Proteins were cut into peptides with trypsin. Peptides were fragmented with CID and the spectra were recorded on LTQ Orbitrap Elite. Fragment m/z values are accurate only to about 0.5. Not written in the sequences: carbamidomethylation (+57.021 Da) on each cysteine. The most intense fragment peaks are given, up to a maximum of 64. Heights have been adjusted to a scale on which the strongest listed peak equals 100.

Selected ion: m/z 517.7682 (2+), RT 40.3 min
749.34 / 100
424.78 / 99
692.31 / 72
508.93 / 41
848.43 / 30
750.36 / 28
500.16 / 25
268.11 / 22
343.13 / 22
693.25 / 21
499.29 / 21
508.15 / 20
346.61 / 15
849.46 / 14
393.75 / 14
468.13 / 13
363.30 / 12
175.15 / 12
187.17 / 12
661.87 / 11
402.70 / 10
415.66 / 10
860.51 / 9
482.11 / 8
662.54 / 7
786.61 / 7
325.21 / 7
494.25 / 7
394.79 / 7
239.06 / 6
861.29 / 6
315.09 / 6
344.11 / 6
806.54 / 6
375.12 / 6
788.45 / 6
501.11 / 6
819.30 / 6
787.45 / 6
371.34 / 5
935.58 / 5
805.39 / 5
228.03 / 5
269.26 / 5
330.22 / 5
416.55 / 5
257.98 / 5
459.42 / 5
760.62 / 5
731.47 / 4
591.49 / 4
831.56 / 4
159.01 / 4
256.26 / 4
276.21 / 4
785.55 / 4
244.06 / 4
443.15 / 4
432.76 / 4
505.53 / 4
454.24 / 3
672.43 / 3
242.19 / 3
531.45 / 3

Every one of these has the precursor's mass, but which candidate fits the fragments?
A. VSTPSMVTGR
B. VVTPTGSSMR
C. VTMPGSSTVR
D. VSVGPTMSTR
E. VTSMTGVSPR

The answer is D, VSVGPTMSTR.

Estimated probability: 99%
Peaks accounted for:
| m/z | ion |
|---|---|
| 175.15 | y_1 |
| 187.17 | b_2 |
| 268.11 | b_3-H2O |
| 276.21 | y_2 |
| 325.21 | b_4-H2O |
| 343.13 | b_4 |
| 346.61 | y_6^2+ |
| 363.30 | y_3 |
| 424.78 | y_8^2+ |
| 468.13 | y_9^2+ |
| 494.25 | y_4 |
| 508.93 | precursor-H2O^2+ |
| 672.43 | b_7 |
| 692.31 | y_6 |
| 693.25 | y_6 iso1 |
| 749.34 | y_7 |
| 750.36 | y_7 iso1 |
| 848.43 | y_8 |
| 849.46 | y_8 iso1 |
| 860.51 | b_9 |
| 935.58 | y_9 |